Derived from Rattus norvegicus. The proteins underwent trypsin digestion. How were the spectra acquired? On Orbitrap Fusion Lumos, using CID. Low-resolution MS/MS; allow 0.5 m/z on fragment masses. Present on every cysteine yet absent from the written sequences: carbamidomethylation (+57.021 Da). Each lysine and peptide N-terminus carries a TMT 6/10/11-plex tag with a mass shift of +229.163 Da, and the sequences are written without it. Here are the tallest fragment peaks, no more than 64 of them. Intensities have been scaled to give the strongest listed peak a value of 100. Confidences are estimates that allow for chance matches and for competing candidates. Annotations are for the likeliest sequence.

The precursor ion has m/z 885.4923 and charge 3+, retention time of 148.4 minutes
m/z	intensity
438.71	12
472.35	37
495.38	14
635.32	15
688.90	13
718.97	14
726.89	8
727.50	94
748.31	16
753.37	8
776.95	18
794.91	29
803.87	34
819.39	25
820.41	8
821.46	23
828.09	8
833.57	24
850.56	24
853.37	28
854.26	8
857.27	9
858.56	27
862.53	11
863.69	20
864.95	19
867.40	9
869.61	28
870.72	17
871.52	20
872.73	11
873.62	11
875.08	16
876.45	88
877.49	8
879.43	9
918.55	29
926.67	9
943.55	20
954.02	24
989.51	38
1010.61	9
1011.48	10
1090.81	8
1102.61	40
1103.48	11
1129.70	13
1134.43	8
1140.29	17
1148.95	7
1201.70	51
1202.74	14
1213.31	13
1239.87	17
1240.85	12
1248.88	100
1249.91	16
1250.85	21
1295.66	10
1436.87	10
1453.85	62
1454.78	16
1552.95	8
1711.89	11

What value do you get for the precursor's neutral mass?
2653.455 Da, obtained as 3 × (m/z − 1.00728).

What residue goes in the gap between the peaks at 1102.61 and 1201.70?
The spacing comes out at 99.09. That corresponds to valine (V), residue mass 99.07.

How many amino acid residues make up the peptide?
21 residues in total.

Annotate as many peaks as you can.
727.50 is y11++, 876.45 is b7+, 1453.85 is y11+, 1201.70 is b10+, 1102.61 is b9+, 989.51 is b8+, 472.35 is y6++, 918.55 is y15++, 819.39 is b6+, 833.57 is y13++, 954.02 is y16++, 943.55 is y6+, 776.95 is y12++, 1140.29 is b20++, 748.31 is b5+, 1454.78 is y11+ 13C, 635.32 is b4+, 1202.74 is b10+ 13C, 495.38 is b8++, 1129.70 is y8+, 1103.48 is b9+ 13C, 1711.89 is b15+, 1011.48 is b18++, 1010.61 is y17++, 1134.43 is y19++, 1552.95 is y12+, 1090.81 is y18++, 877.49 is b7+ 13C, 820.41 is b6+ 13C

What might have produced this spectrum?
GTSCIAGILVPVQGEPGRQEK (0.99)

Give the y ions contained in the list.
y6, y8, y11, y12, y13, y15, y16, y17, y18 and y19.

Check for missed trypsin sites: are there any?
1; cleavage was missed after R18.